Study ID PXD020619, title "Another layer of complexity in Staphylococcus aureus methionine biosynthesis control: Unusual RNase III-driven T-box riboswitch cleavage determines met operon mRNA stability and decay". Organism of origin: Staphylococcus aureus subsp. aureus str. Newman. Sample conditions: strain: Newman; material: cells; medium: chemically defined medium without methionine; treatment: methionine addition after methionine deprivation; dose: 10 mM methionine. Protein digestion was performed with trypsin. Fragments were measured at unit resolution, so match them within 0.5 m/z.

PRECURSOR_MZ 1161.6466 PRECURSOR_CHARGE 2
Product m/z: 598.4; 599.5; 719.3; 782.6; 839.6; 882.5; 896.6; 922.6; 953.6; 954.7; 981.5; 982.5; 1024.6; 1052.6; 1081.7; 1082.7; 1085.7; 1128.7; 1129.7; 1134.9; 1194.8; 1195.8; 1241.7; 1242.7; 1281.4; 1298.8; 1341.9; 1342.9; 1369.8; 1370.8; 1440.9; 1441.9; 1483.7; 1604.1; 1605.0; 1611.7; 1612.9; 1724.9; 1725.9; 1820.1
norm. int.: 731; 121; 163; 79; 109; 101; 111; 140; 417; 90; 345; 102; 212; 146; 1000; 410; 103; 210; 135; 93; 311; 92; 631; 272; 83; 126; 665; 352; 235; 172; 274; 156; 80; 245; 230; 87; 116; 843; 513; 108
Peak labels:
598.4 → y5
782.6 → y7
839.6 → y8
896.6 → y9
953.6 → y10
1081.7 → y12
1194.8 → y13
1341.9 → y14
1440.9 → y15
1604.1 → y16
1820.1 → y18
719.3 → b6
882.5 → b7
981.5 → b8
1128.7 → b9
1241.7 → b10
1298.8 → b11
1369.8 → b12
1483.7 → b14
1724.9 → b17
599.5 → y5 iso1
954.7 → y10 iso1
982.5 → b8 iso1
1082.7 → y12 iso1
1129.7 → b9 iso1
1195.8 → y13 iso1
1242.7 → b10 iso1
1342.9 → y14 iso1
1370.8 → b12 iso1
1441.9 → y15 iso1
1605.0 → y16 iso1
1725.9 → b17 iso1
ID: FKQVTDYVFIGAGGGAIPLLQK - firm, 99%
Formula: C110H172N26O29; Monoisotopic mass: 2321.2784 Da; Mass error: +0.1 ppm; Backbone bonds with an ion: 12 of 21; Protein match: Probable malate:quinone oxidoreductase 2 (mqo2, P65424); Residues: 233-254; Taxon: Staphylococcus aureus; Precursor neutral mass: 2321.279 Da; Order taken from the database: F1-V4, T5-D6, A16-I17, P18-K22